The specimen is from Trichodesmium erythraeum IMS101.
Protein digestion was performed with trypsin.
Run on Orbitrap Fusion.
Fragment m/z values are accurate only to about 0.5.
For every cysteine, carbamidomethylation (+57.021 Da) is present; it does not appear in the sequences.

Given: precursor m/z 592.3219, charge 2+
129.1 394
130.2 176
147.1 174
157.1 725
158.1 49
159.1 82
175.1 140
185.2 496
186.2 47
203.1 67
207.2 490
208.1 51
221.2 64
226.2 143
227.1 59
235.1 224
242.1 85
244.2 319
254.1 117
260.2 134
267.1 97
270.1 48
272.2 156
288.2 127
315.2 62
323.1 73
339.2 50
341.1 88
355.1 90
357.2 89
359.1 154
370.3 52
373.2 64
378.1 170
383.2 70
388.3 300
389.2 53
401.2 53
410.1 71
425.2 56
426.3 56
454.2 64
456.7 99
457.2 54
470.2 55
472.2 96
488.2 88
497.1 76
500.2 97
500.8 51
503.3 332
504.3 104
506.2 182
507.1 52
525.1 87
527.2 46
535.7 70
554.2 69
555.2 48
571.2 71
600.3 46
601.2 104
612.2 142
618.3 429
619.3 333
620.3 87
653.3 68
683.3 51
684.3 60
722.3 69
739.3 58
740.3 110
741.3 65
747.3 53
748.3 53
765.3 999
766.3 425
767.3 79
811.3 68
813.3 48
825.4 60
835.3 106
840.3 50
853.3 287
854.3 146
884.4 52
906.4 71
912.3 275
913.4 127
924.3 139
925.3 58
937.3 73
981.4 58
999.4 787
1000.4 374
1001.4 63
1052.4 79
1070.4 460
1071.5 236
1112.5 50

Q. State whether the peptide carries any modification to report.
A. No, nothing to report.

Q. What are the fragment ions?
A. y1-H2O = 129.1; y1 = 147.1; a2 = 157.1; b2 = 185.2; y2-H2O = 242.1; a3 = 244.2; b3-H2O = 254.1; y2 = 260.2; b3 = 272.2; y3-H2O = 370.3; y6 2+ = 383.2; y3 = 388.3; y3 isotope = 389.2; b4-H2O = 401.2; y7 2+ = 456.7; y8 2+ = 500.2; y4 = 503.3; y4 isotope = 504.3; y9 2+ = 535.7; y5-H2O = 600.3; y5 = 618.3; a6 = 653.3; y6-H2O = 747.3; y6 = 765.3; y6 isotope = 766.3; b8-H2O = 906.4; y7 = 912.3; y7 isotope = 913.4; b8 = 924.3; b8 isotope = 925.3; y8-H2O = 981.4; y8 = 999.4; y8 isotope = 1000.4; y9-H2O = 1052.4; y9 = 1070.4; y9 isotope = 1071.5

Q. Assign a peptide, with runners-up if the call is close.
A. {"IASFFDDKIK": "99%"}